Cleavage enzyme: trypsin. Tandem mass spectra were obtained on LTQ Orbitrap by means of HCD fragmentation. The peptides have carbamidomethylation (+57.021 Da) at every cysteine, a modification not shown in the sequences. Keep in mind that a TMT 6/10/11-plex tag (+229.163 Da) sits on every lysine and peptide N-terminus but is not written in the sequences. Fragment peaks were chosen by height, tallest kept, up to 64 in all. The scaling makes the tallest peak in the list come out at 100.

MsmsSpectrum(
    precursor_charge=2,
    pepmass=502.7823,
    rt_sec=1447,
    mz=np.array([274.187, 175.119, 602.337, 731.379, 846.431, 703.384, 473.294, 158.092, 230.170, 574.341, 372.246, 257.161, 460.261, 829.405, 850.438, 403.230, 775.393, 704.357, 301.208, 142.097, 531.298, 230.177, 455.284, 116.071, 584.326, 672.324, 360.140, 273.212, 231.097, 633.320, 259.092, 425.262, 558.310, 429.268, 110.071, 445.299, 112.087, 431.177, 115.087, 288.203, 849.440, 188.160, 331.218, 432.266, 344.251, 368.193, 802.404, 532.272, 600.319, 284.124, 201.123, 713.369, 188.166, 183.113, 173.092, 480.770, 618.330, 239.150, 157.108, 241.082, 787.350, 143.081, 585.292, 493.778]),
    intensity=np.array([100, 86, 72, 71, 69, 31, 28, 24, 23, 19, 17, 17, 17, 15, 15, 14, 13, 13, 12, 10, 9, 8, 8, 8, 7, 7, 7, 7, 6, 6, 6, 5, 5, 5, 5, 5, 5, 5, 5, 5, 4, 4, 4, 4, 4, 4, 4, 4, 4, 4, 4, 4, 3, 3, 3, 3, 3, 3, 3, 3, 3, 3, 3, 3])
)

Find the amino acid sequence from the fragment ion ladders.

The precursor at m/z 502.7823, charge 2+, has a neutral mass of 1003.550 Da.

Here is the y series, read from the C-terminus and starting from water plus a proton (19.018):
y1 175.119: +156.101 = R
y3 403.230: +228.111 = a gap consistent with D + L/I, or E + V, or M + P
y4 532.272: +129.042 = E
y5 633.320: +101.048 = T
y6 704.357: +71.037 = A
From the final y ion to the full peptide (MH+): 300.20 = A with the terminal +229.16

b ions: N-terminus first, starting mass one proton (1.007):
b1 301.208: +300.201 = A with the terminal +229.16
b2 372.246: +71.038 = A
b3 473.294: +101.048 = T
b4 602.337: +129.043 = E
Taking water and the last b ion from MH+ leaves 384.21 = a gap (residues unknown)

Reading, N- to C-terminus: AATE[228.111 Da]R (unresolved stretches are given as masses).

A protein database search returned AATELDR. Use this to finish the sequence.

Gap 228.111 -> LD (228.111)
Calculated mass 1003.550 Da; observed 1003.550 Da.

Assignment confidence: strong, 95%
Peak labels: y1 = 175.119 | y3 = 403.230 | y4 = 532.272 | y5 = 633.320 | y6 = 704.357 | b1 = 301.208 | b2 = 372.246 | b3 = 473.294 | b4 = 602.337 | y1-H2O = 157.108 | y1-NH3 = 158.092 | b3-H2O = 455.284 | b4-H2O = 584.326 | a1 = 273.212 | a2 = 344.251 | a3 = 445.299 | a4 = 574.341 | p-H2O^2 = 493.778 | immonium R-NH3 = 112.087 | intact tag = 230.170